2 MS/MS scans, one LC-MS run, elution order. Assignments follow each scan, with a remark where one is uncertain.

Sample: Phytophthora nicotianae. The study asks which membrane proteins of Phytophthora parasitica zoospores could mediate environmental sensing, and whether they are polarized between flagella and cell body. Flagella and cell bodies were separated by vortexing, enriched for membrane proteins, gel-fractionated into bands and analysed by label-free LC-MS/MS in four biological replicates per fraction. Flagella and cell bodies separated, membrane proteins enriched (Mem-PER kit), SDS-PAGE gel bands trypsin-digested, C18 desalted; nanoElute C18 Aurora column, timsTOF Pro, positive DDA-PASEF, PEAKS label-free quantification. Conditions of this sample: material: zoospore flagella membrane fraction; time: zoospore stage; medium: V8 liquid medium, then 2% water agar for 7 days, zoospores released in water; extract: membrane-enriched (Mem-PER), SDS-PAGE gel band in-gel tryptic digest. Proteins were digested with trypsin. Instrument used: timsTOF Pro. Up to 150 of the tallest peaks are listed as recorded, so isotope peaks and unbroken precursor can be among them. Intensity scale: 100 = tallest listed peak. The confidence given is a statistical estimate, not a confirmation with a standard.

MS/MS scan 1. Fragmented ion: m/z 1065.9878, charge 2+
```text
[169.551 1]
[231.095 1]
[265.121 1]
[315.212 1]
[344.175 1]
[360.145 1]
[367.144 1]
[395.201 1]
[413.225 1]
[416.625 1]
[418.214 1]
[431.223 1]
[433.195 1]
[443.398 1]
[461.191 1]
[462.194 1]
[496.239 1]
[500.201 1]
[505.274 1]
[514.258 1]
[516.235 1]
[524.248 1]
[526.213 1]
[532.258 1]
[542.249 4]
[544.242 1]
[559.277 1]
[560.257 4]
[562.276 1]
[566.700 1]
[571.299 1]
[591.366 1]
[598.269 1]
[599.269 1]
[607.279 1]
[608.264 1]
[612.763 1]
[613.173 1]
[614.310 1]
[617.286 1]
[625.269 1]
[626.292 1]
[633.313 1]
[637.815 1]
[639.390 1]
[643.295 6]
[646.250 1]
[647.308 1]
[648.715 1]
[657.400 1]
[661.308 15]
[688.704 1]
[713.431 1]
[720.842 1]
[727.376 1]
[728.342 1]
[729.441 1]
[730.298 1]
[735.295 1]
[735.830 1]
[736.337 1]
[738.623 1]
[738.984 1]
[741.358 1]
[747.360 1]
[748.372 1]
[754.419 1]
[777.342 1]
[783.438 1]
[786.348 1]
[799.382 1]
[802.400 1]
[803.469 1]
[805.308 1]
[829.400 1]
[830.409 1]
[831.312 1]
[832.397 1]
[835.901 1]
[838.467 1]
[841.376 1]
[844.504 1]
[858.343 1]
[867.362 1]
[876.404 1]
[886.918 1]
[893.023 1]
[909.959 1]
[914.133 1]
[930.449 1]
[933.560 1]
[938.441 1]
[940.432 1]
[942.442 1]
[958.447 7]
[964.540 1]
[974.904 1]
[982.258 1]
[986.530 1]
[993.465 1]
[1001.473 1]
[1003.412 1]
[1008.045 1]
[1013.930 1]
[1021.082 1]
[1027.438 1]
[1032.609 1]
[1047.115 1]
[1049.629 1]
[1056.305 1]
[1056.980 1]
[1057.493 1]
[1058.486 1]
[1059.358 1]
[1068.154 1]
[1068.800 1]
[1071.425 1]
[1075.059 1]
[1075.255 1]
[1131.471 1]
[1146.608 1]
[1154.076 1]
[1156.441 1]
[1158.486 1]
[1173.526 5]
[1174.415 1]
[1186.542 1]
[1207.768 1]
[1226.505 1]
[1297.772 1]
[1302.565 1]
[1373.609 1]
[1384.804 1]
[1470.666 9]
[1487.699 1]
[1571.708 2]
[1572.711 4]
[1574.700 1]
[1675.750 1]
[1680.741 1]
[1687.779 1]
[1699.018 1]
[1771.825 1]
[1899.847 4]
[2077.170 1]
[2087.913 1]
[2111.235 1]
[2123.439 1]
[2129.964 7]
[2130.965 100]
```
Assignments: no assignments
What it could be: no reliable match

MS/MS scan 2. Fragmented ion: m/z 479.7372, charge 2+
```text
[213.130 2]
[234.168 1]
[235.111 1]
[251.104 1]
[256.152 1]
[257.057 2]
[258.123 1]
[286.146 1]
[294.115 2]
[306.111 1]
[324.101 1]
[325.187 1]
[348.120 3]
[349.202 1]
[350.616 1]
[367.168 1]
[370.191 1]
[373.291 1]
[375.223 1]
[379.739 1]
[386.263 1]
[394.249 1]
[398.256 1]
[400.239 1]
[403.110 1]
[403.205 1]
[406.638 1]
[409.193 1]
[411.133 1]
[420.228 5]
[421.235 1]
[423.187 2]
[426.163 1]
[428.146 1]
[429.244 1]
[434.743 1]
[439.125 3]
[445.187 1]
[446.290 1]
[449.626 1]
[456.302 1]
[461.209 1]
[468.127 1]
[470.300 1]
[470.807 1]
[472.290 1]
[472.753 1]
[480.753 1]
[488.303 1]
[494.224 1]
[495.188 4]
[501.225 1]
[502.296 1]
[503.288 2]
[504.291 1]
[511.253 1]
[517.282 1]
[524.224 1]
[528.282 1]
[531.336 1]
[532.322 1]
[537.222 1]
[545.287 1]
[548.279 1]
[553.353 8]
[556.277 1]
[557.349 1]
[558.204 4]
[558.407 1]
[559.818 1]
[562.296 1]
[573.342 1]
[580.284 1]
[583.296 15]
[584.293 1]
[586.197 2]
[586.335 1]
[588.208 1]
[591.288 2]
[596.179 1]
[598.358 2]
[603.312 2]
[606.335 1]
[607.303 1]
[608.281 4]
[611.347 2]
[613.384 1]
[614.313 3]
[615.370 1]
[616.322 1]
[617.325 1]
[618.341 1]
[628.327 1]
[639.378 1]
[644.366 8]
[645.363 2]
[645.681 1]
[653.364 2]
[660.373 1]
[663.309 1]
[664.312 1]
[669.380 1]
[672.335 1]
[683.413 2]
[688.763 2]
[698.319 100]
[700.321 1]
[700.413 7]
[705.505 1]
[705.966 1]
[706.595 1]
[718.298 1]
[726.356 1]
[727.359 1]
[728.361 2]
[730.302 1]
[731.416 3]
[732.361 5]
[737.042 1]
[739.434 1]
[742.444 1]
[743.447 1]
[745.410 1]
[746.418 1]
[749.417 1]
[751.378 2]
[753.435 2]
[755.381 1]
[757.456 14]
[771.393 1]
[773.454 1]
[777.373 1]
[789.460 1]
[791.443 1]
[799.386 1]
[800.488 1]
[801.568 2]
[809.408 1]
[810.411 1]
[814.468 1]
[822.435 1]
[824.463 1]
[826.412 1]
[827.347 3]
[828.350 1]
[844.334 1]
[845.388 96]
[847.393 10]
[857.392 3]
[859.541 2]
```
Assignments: 324.101 -> internal-YC(cam), 403.205 -> y3-NH3, 420.228 -> y3, 421.235 -> y3 iso1, 426.163 -> internal-FDY, 439.125 -> internal-DYC(cam), 583.296 -> y4, 586.197 -> internal-FDYC(cam), 698.319 -> y5, 845.388 -> y6
What it could be:
  LFDYC(cam)IK, probability 0.65
  another sequence or form, probability 0.35